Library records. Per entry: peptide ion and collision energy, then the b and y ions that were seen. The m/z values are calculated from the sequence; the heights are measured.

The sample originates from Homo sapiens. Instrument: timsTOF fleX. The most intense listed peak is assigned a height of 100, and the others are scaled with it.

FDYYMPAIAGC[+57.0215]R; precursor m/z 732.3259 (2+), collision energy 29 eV
(263.103 13%) "b2"
(392.171 17%) "y3"
(426.166 12%) "b3"
(463.208 19%) "y4"
(576.292 11%) "y5"
(589.229 27%) "b4"
(647.329 7%) "y6"
(720.270 33%) "b5"
(744.382 100%) "y7"
(817.323 8%) "b6"
(875.423 15%) "y8"
(888.360 10%) "b7"
(1001.444 9%) "b8"
(1038.486 9%) "y9"
(1072.481 15%) "b9"
(1201.549 10%) "y10"
(1316.576 9%) "y11"

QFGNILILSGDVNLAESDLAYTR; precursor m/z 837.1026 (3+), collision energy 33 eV
(439.230 93%) "y3"
(510.267 75%) "y4"
(513.249 69%) "y9^2"
(569.791 90%) "y10^2"
(673.367 100%) "b6"
(676.346 38%) "y12^2"
(738.378 67%) "y6"
(786.451 83%) "b7"
(825.410 97%) "y7"
(899.535 63%) "b8"
(954.453 64%) "y8"
(1025.490 61%) "y9"
(1158.615 11%) "b11"
(1371.727 39%) "b13"

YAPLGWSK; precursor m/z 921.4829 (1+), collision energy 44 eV
(420.224 47%) "y3"
(477.246 86%) "y4"
(590.330 72%) "y5"
(687.382 100%) "y6"
(688.345 96%) "b6"
(758.420 18%) "y7"
(775.377 63%) "b7"

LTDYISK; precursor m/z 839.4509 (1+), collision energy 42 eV
(330.166 80%) "b3"
(347.229 57%) "y3"
(493.229 100%) "b4"
(606.313 94%) "b5"
(625.319 97%) "y5"
(693.345 41%) "b6"

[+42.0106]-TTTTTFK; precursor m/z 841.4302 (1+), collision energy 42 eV
(346.161 67%) "b3"
(395.229 76%) "y3"
(496.277 85%) "y4"
(548.256 74%) "b5"
(597.324 100%) "y5"
(698.372 75%) "y6"

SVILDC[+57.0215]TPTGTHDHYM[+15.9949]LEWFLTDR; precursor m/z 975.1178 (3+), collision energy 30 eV
(886.434 17%) "b8"
(889.901 57%) "y13^2"
(1019.460 36%) "y16^2"
(1145.551 100%) "b11"
(1226.587 8%) "y9"

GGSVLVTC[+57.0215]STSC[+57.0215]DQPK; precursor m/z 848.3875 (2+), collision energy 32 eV
(244.166 93%) "y2"
(301.151 52%) "b4"
(372.224 34%) "y3"
(414.235 91%) "b5"
(487.251 58%) "y4"
(513.303 87%) "b6"
(614.351 66%) "b7"
(647.282 63%) "y5"
(734.314 100%) "y6"
(774.381 23%) "b8"
(835.361 74%) "y7"
(861.413 66%) "b9"
(922.393 65%) "y8"
(962.461 65%) "b10"
(1082.424 62%) "y9"
(1183.472 52%) "y10"
(1282.540 52%) "y11"
(1395.624 12%) "y12"
(1452.609 19%) "b14"

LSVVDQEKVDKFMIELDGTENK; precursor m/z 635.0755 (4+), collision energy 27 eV
(390.198 80%) "y3"
(509.756 64%) "y9^2"
(548.267 82%) "y5"
(663.294 36%) "y6"
(760.395 100%) "b13^2"
(776.378 44%) "y7"
(819.906 88%) "y14^2"
(881.458 62%) "b15^2"
(883.953 70%) "y15^2"
(905.421 75%) "y8"
(995.514 42%) "b17^2"
(1012.504 68%) "y17^2"
(1018.505 65%) "y9"
(1119.552 56%) "y19^2"
(1139.070 42%) "b20^2"
(1149.546 26%) "y10"
(1296.614 53%) "y11"